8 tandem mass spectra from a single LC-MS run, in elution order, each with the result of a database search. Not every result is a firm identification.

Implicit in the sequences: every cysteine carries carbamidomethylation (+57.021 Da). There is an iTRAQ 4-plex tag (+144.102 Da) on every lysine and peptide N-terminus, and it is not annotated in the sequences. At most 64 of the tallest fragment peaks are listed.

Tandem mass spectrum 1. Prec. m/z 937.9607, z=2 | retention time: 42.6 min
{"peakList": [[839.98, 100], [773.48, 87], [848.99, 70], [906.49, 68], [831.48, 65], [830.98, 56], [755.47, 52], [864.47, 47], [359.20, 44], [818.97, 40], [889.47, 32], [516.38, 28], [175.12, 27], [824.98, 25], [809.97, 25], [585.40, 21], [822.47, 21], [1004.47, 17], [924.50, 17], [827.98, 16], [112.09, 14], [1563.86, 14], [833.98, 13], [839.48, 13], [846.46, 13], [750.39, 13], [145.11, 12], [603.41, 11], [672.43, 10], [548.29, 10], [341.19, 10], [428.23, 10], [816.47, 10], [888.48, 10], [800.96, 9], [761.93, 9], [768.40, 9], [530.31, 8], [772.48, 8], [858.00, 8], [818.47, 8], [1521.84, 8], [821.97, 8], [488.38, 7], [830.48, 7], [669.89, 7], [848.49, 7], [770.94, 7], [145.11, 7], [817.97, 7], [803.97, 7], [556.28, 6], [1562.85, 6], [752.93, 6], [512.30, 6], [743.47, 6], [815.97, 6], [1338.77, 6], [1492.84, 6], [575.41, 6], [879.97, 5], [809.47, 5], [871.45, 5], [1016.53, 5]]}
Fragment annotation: y1 (175.12), y3 (359.20), y8 (1004.47), b2 (516.38), b3 (603.41), b5 (871.45), y3-H2O (341.19), y4-H3PO4 (428.23), y5-H3PO4 (556.28), y8-H3PO4 (906.49), b3-H2O (585.40), b4-H2O (672.43), b5-H3PO4 (773.48), a2 (488.38), a3 (575.41), R-NH3 immonium (112.09), tag ion (145.11)
Rank 1: VKSST[+79.9663]PPRQS[+79.9663]PSR - 65% or VKSST[+79.9663]PPRQSPS[+79.9663]R - 35%

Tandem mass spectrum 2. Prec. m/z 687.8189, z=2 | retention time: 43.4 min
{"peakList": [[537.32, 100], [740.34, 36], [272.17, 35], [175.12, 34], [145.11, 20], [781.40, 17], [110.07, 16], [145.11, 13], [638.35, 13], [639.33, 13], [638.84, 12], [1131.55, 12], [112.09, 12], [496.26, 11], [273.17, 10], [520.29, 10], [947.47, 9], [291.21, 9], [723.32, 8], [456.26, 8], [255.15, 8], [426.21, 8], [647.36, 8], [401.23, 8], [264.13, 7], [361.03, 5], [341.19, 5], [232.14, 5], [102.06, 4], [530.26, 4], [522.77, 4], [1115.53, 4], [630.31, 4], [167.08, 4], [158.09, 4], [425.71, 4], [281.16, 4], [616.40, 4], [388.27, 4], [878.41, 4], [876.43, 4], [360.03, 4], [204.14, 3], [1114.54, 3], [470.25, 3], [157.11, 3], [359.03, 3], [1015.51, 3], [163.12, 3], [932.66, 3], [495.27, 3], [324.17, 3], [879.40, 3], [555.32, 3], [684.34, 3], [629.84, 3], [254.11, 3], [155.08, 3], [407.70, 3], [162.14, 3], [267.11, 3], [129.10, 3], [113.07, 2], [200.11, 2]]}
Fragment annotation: y1 (175.12), y2 (272.17), b1 (273.17), b2 (401.23), b5 (740.34), y1-H2O (157.11), y1-NH3 (158.09), y2-NH3 (255.15), y3-H3PO4 (341.19), y5-H3PO4 (537.32), y8-H3PO4 (876.43), b3-H2O (470.25), b5-NH3 (723.32), H immonium (110.07), R-NH3 immonium (112.09), tag ion (145.11)
Rank 1: QQSHDPVS[+79.9663]PR - 99%
PTMs: phosphorylation on S8; Formula: C51[13C]3H88N18[15N]O21P; Calculated monoisotopic mass: 1373.6211 Da; Precursor error: +1.6 ppm; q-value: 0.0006

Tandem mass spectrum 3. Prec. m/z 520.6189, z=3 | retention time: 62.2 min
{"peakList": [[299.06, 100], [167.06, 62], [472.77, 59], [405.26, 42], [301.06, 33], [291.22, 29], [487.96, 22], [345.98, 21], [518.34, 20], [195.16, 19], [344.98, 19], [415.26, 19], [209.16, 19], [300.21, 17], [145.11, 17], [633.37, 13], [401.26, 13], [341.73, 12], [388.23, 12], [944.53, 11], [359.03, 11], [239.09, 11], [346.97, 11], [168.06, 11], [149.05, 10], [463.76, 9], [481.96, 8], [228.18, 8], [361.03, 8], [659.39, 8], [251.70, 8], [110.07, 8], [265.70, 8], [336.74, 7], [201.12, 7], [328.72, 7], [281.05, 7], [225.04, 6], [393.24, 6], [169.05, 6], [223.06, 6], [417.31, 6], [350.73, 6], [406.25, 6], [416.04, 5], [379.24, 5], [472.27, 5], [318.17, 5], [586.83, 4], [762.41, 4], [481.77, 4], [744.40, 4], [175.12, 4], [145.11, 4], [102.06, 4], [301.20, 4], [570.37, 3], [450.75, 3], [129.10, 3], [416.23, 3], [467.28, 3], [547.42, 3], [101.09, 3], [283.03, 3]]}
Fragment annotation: y1 (291.22), y2 (405.26), y3 (518.34), y4 (633.37), y5 (762.41), b1 (417.31), b1^2+ (209.16), b2^2+ (265.70), y2-NH3 (388.23), y5-H2O (744.40), b3-H3PO4^2+ (300.21), b4-H3PO4^2+ (350.73), b5-H3PO4^2+ (415.26), b6-H3PO4 (944.53), b6-H3PO4^2+ (472.77), p-H3PO4^3+ (487.96), E immonium (102.06), tag ion (145.11)
Rank 1: KIS[+79.9663]TEDINK - 95%
PTMs: phosphorylation on S3; Formula: C56[13C]9H115N15[15N]3O23P; Calculated monoisotopic mass: 1558.8333 Da; Precursor error: +1.0 ppm

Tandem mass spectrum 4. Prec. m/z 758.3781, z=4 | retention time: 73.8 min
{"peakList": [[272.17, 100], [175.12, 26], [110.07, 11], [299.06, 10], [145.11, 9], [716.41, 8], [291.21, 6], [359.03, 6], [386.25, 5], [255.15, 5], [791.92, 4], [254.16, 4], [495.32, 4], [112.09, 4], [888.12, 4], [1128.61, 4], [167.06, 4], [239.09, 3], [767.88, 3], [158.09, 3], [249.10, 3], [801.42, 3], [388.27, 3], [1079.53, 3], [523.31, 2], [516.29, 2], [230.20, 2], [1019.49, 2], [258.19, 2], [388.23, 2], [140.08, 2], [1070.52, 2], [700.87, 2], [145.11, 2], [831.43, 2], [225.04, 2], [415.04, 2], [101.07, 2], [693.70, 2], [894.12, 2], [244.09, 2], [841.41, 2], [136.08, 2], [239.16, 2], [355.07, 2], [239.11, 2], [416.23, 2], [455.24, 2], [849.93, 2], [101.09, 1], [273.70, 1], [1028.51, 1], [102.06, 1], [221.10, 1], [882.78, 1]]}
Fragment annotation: y1 (175.12), y2 (272.17), b1 (258.19), b2 (386.25), b3 (523.31), b9 (1079.53), y1-NH3 (158.09), y2-H2O (254.16), y2-NH3 (255.15), a1 (230.20), a3 (495.32), int. HT-H2O (221.10), int. HT (239.11), int. DGA (244.09), int. KD (388.23), int. QKD (516.29), Q immonium (101.07), H immonium (110.07), R-NH3 immonium (112.09), tag ion (145.11)
Rank 1: LQHTGPADDGATRS[+79.9663]PSIDSIQKDPR - 50% or LQHTGPADDGATRSPS[+79.9663]IDSIQKDPR - 15% or LQHTGPADDGATRSPSIDS[+79.9663]IQKDPR - 10% or LQHTGPADDGAT[+79.9663]RSPSIDSIQKDPR - 5%

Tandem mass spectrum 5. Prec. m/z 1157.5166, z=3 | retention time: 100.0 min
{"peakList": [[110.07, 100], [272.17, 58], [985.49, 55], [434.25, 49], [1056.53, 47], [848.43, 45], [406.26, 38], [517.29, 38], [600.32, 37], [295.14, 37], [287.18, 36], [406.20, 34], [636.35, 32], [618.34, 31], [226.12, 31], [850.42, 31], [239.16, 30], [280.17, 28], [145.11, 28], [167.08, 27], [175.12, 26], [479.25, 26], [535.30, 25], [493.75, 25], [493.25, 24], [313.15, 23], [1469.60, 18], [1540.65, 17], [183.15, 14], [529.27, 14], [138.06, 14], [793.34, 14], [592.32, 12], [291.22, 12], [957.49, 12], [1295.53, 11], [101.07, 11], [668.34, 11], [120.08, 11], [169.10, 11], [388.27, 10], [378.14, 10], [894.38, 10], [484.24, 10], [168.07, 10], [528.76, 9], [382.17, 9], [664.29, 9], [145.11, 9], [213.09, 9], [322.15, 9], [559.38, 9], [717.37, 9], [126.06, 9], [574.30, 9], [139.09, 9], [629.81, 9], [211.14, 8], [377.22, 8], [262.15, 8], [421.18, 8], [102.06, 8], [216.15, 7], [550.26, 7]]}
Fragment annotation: y1 (175.12), y2 (262.15), y4 (406.20), b1 (216.15), b2 (287.18), b3 (434.25), b4 (535.30), b5 (636.35), b7 (848.43), b8 (985.49), b8^2+ (493.25), b9 (1056.53), b9^2+ (528.76), b4-H2O (517.29), b5-H2O (618.34), b8-H2O^2+ (484.24), b12-H3PO4^2+ (668.34), a3 (406.26), a8 (957.49), int. AP (169.10), int. PL-CO (183.15), int. PL (211.14), int. PD (213.09), int. PQ (226.12), int. PQS-H2O (295.14), int. PQS (313.15), int. PLS[+79.9663] (378.14), int. PDHA (421.18), Q immonium (101.07), E immonium (102.06), H immonium (110.07), F immonium (120.08), tag ion (145.11), b8^2+ iso1 (493.75)
Rank 1: AAFTTPDHAPLS[+79.9663]PQSSVASSGSEQTEEQGSSR - 80%

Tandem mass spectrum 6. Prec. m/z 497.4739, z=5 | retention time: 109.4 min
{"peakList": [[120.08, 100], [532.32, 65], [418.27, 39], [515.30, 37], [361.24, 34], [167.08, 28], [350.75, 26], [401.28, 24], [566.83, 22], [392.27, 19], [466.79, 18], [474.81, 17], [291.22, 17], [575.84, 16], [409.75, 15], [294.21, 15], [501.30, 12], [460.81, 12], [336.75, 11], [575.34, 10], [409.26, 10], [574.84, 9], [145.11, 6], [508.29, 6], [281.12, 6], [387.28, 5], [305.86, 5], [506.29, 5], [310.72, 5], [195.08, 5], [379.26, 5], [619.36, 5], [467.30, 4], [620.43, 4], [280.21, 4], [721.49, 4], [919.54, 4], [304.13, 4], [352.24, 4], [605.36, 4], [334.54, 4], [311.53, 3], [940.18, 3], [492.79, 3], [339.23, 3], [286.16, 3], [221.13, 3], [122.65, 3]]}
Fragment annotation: y1 (291.22), y3 (620.43), y3^2+ (310.72), y4 (721.49), y4^2+ (361.24), y5^2+ (418.27), y6^2+ (466.79), y6^3+ (311.53), b3^2+ (294.21), b4^2+ (350.75), b5^2+ (401.28), b6^2+ (474.81), b7^2+ (532.32), b8^2+ (575.84), b9^2+ (619.36), y4-H2O^2+ (352.24), y5-H2O^2+ (409.26), y5-NH3^2+ (409.75), y7-H3PO4^2+ (501.30), y8-H3PO4^2+ (574.84), b5-H2O^2+ (392.27), b8-H2O^2+ (566.83), F immonium (120.08), tag ion (145.11), y8-H3PO4^2+ iso1 (575.34)
Rank 1: GLKLTFDSSFS[+79.9663]PNTGKK - 98%
PTMs: phosphorylation on S11; Formula: C98[13C]12H180N25[15N]4O33P; Calculated monoisotopic mass: 2482.3320 Da; Precursor error: +0.5 ppm; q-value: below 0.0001

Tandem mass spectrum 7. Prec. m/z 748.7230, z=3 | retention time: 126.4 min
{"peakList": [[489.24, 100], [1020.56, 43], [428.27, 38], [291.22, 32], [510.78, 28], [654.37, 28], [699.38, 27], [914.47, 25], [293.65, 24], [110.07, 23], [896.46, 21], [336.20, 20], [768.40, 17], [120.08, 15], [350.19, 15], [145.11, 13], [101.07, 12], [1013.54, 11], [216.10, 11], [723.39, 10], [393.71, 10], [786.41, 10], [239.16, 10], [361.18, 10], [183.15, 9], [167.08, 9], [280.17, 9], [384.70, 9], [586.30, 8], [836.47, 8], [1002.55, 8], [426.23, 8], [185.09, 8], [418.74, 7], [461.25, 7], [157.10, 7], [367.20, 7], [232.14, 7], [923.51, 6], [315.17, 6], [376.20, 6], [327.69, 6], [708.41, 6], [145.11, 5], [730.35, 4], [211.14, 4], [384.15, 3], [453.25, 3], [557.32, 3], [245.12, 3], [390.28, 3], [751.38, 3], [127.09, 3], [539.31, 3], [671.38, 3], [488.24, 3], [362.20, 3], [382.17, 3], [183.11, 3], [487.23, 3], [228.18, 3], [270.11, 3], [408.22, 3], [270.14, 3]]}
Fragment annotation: y1 (291.22), y2 (428.27), y3 (557.32), y4 (654.37), y4^2+ (327.69), b1 (232.14), b2 (361.18), b3 (489.24), b4 (586.30), b5 (699.38), b6 (786.41), b7 (914.47), b8 (1013.54), y3-H2O (539.31), y5-H3PO4 (723.39), y5-H3PO4^2+ (362.20), y6-H3PO4 (836.47), y6-H3PO4^2+ (418.74), y7-H3PO4 (923.51), y8-H3PO4 (1020.56), y8-H3PO4^2+ (510.78), b6-H2O (768.40), b7-H2O (896.46), a3 (461.25), a5 (671.38), int. PS-CO (157.10), int. PS-H2O (167.08), int. PL-CO (183.15), int. PS (185.09), int. PL (211.14), int. SQ (216.10), int. SQV (315.17), int. QPLS (426.23), Q immonium (101.07), H immonium (110.07), tag ion (145.11)
Rank 1: SEQPLSQVLPSLS[+79.9663]PEHK - 99%
PTMs: phosphorylation on S13; Formula: C90[13C]6H159N24[15N]2O33P; Calculated monoisotopic mass: 2243.1442 Da; Precursor error: +1.3 ppm

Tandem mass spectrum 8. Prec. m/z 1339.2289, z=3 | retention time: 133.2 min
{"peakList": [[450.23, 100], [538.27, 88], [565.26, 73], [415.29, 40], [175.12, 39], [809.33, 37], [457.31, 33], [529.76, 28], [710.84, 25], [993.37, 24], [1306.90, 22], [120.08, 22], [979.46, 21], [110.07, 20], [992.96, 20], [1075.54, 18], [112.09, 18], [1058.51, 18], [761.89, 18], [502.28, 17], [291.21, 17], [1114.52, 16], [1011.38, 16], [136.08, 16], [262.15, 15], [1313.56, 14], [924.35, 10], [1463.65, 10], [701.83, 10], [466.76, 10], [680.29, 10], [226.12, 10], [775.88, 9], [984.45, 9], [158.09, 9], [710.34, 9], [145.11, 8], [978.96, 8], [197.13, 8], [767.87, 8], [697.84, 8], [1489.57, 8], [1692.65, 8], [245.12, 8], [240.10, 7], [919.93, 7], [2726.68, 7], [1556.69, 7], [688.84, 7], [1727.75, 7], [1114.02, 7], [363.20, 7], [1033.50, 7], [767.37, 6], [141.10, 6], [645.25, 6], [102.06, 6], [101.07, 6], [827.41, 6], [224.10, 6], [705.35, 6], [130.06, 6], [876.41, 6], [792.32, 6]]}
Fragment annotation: y1 (175.12), y2 (262.15), y3 (363.20), y4 (450.23), y5 (565.26), y6 (680.29), y7 (809.33), y8 (924.35), y9 (1011.38), b2 (457.31), b8 (1075.54), b8^2+ (538.27), b13^2+ (775.88), b17^2+ (992.96), b19^2+ (1114.02), y1-NH3 (158.09), y2-NH3 (245.12), y9-H2O (993.37), y13-H3PO4 (1489.57), b8-NH3 (1058.51), b8-NH3^2+ (529.76), b12-H2O^2+ (710.34), b12-NH3^2+ (710.84), b13-NH3^2+ (767.37), b15-NH3^2+ (876.41), b16-NH3^2+ (919.93), b17-NH3^2+ (984.45), E immonium (102.06), R-NH3 immonium (112.09), F immonium (120.08), Y immonium (136.08), tag ion (145.11), b13-NH3^2+ iso1 (767.87), b19^2+ iso1 (1114.52)
Rank 1: RREPGGYDSSSTLMSSELETTS[+79.9663]FFDSDEDDSTSR - 50% or RREPGGYDSSSTLMSSELETTSFFDS[+79.9663]DEDDSTSR - 20% or RREPGGYDSSSTLMSSELETT[+79.9663]SFFDSDEDDSTSR - 10% or RREPGGYDSSSTLMSSELET[+79.9663]TSFFDSDEDDSTSR - 10%

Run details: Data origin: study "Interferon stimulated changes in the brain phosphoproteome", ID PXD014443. Source organism: Mus musculus. Sample details: material: primary astrocytes; extract: singly phosphorylated peptides; fraction: 2. Enzyme used for proteolysis: trypsin. Which instrument? Q Exactive.